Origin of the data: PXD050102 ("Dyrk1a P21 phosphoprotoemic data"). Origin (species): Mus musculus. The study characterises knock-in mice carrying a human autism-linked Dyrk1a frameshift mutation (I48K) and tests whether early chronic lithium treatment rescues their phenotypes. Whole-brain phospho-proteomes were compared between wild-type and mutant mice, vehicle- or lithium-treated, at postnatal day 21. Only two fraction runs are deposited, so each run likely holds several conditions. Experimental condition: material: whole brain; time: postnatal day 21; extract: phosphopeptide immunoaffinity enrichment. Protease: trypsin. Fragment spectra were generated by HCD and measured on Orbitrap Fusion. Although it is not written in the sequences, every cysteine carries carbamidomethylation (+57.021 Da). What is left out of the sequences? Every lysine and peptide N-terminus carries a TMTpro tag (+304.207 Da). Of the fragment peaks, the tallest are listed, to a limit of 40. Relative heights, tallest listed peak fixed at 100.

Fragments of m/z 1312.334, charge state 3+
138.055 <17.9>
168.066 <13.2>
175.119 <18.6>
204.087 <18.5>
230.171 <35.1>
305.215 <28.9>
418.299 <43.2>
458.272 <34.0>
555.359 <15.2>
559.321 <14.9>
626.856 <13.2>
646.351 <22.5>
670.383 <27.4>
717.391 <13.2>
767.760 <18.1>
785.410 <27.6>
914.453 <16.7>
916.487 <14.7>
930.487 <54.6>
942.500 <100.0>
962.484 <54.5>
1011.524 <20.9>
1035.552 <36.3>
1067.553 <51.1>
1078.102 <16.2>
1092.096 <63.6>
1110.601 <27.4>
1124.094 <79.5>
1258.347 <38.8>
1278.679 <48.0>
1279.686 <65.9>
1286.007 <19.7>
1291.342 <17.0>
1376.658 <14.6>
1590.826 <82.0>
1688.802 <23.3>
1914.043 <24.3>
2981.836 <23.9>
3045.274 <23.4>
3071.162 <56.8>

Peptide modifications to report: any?
Yes, report oxidation on M7 and phosphorylation on S21.

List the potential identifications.
LHDDEAM[Oxidation]ETEKPLLPSQPAVS[Phospho]PQASTPVSR [very high, 99%]

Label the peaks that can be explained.
* 175.119 = y1
* 305.215 = intact tag
* 418.299 = b1
* 458.272 = y4
* 555.359 = b2
* 559.321 = y5
* 646.351 = y6
* 670.383 = b3
* 717.391 = y7
* 785.410 = b4
* 914.453 = b5
* 942.500 = y9
* 962.484 = b11++
* 1011.524 = y10-H3PO4
* 1067.553 = b13++
* 1110.601 = y11-H3PO4
* 1124.094 = b14++
* 1278.679 = y13-H3PO4
* 1279.686 = y13-H3PO4 13C
* 1376.658 = y13
* 1590.826 = y16-H3PO4
* 1688.802 = y16
* 1914.043 = y19-H3PO4

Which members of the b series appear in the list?
b1, b2, b3, b4, b5, b11, b13 and b14.

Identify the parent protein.
TP53-binding protein 1 (Tp53bp1, P70399), residues 409 to 438; the same sequence is also encoded elsewhere (other genes: 1).